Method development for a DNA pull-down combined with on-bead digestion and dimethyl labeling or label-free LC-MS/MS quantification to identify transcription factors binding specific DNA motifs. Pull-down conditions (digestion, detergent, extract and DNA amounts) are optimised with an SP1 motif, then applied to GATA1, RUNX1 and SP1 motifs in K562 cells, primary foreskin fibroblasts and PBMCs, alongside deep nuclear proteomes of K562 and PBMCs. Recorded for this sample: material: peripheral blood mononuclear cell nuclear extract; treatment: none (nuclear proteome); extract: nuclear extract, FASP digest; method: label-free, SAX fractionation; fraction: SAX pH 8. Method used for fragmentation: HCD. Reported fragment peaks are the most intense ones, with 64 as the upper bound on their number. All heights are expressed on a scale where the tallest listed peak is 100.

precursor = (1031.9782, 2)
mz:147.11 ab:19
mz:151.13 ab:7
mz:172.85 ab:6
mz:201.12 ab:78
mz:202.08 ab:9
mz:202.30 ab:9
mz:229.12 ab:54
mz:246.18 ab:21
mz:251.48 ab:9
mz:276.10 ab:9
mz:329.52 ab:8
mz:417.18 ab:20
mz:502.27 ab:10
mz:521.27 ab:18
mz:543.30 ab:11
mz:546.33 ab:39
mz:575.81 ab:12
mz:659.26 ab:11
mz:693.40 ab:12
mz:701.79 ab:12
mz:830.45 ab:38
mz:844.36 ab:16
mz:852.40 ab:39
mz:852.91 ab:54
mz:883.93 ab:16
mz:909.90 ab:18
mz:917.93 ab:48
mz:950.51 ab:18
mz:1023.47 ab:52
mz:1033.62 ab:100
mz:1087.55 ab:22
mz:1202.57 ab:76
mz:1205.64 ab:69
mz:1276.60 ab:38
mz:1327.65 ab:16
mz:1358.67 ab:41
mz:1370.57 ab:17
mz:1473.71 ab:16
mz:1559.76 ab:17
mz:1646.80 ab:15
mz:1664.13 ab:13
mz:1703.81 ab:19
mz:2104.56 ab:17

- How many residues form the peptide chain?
  It has 19 residues.

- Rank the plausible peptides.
  N[Deamidated]IMGSSNGVDQEHFSNVVK
Chance of being right: 0.99
Runners-up: none

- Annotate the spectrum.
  {"147.11": "y1", "246.18": "y2", "546.33": "y5", "693.40": "y6", "830.45": "y7", "1087.55": "y9", "1202.57": "y10", "1358.67": "y12", "1559.76": "y14", "1646.80": "y15", "1703.81": "y16", "852.40": "y16²⁺", "917.93": "y17²⁺", "229.12": "b2", "417.18": "b4", "1370.57": "b13", "844.36": "b9-NH3", "201.12": "a2", "1023.47": "parent-NH3²⁺", "202.08": "int(SN)", "852.91": "y16²⁺ 13C"}

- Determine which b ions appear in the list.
  b2, b4 and b13.

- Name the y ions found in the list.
  y1, y2, y5, y6, y7, y9, y10, y12, y14, y15, y16 and y17.